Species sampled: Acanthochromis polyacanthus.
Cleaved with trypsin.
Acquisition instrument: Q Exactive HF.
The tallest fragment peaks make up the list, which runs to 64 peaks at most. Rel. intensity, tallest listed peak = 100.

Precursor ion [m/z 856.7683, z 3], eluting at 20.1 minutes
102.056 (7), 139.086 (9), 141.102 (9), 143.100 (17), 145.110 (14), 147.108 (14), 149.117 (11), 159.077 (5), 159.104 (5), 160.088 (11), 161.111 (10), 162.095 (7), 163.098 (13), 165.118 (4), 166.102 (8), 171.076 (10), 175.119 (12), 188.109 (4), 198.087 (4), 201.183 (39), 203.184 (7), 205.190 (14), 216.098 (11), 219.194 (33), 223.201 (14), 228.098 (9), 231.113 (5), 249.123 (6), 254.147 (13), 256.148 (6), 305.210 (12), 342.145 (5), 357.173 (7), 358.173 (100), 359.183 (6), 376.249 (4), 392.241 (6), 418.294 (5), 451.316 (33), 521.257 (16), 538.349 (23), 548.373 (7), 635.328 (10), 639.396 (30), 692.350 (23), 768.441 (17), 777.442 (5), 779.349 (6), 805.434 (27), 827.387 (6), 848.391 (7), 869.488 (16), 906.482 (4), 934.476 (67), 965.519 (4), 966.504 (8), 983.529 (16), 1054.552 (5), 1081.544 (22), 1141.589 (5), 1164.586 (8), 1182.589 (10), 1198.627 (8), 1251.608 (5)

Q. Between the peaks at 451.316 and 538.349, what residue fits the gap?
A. The gap comes to 87.033. The residue that fits is serine (S), residue mass 87.032.

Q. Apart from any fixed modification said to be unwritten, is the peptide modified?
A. Yes. To report: an iTRAQ 8-plex tag on the N-terminus and an iTRAQ 8-plex tag on K19.

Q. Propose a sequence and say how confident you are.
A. [iTRAQ8plex]-SENGLEFTSTGSANTETSK[iTRAQ8plex] - confident, 99%

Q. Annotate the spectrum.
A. 451.316: y1+, 538.349: y2+, 639.396: y3+, 768.441: y4+, 869.488: y5+, 983.529: y6+, 1141.589: y8+, 1198.627: y9+, 392.241: b1+, 635.328: b3+, 692.350: b4+, 805.434: b5+, 934.476: b6+, 1081.544: b7+, 1182.589: b8+, 965.519: y6-H2O+, 966.504: y6-NH3+, 1164.586: b8-H2O+, 1251.608: b9-H2O+, 777.442: a5+, 906.482: a6+, 198.087: int(GSA-H2O), 216.098: int(GSA), 102.056: E immonium, 305.210: intact tag

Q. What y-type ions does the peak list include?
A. y1, y2, y3, y4, y5, y6, y8 and y9.